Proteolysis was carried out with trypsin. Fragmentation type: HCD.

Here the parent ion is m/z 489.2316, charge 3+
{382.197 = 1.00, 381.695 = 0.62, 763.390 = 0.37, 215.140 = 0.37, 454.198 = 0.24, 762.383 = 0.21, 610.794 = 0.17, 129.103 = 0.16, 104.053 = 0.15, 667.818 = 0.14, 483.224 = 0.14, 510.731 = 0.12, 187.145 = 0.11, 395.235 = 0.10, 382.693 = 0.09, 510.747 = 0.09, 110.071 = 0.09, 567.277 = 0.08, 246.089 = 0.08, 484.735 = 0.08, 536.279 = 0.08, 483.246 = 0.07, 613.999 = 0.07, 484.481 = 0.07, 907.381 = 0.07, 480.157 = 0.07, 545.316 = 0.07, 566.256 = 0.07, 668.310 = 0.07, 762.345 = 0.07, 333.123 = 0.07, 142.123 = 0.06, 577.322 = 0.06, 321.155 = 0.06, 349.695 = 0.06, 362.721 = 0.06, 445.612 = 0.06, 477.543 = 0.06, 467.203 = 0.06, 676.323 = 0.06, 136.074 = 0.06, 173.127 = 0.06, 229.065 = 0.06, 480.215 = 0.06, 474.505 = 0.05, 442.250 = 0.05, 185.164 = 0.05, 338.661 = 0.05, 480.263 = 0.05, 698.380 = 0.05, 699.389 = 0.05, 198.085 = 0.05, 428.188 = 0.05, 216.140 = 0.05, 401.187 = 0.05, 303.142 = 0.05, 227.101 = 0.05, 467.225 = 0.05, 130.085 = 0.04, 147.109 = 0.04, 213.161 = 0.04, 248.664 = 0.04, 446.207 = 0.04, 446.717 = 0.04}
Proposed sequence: MNSLLGC(+71.04)APHQHS
Probability: 0.35
Close rivals: another sequence or form (prob. 0.65)
Measured neutral mass: 1464.673 Da
Fragment assignments:
{382.197 = 1.00 "n/a", 381.695 = 0.62 "n/a", 763.390 = 0.37 "n/a", 215.140 = 0.37 "n/a", 454.198 = 0.24 "y8^2+", 762.383 = 0.21 "n/a", 610.794 = 0.17 "y11^2+", 129.103 = 0.16 "n/a", 104.053 = 0.15 "imm. M", 667.818 = 0.14 "y12^2+", 483.224 = 0.14 "prec-H2O^3+", 510.731 = 0.12 "y9^2+", 187.145 = 0.11 "n/a", 395.235 = 0.10 "n/a", 382.693 = 0.09 "n/a", 510.747 = 0.09 "n/a", 110.071 = 0.09 "imm. H", 567.277 = 0.08 "y10^2+", 246.089 = 0.08 "b2", 484.735 = 0.08 "n/a", 536.279 = 0.08 "n/a", 483.246 = 0.07 "n/a", 613.999 = 0.07 "n/a", 484.481 = 0.07 "n/a", 907.381 = 0.07 "y8", 480.157 = 0.07 "n/a", 545.316 = 0.07 "n/a", 566.256 = 0.07 "n/a", 668.310 = 0.07 "n/a", 762.345 = 0.07 "n/a", 333.123 = 0.07 "b3", 142.123 = 0.06 "n/a", 577.322 = 0.06 "n/a", 321.155 = 0.06 "n/a", 349.695 = 0.06 "n/a", 362.721 = 0.06 "n/a", 445.612 = 0.06 "n/a", 477.543 = 0.06 "n/a", 467.203 = 0.06 "n/a", 676.323 = 0.06 "y6", 136.074 = 0.06 "n/a", 173.127 = 0.06 "n/a", 229.065 = 0.06 "b2-NH3", 480.215 = 0.06 "n/a", 474.505 = 0.05 "n/a", 442.250 = 0.05 "n/a", 185.164 = 0.05 "n/a", 338.661 = 0.05 "y6^2+", 480.263 = 0.05 "n/a", 698.380 = 0.05 "n/a", 699.389 = 0.05 "n/a", 198.085 = 0.05 "n/a", 428.188 = 0.05 "b4-H2O", 216.140 = 0.05 "n/a", 401.187 = 0.05 "n/a", 303.142 = 0.05 "y5^2+", 227.101 = 0.05 "n/a", 467.225 = 0.05 "n/a", 130.085 = 0.04 "n/a", 147.109 = 0.04 "n/a", 213.161 = 0.04 "n/a", 248.664 = 0.04 "n/a", 446.207 = 0.04 "b4", 446.717 = 0.04 "n/a"}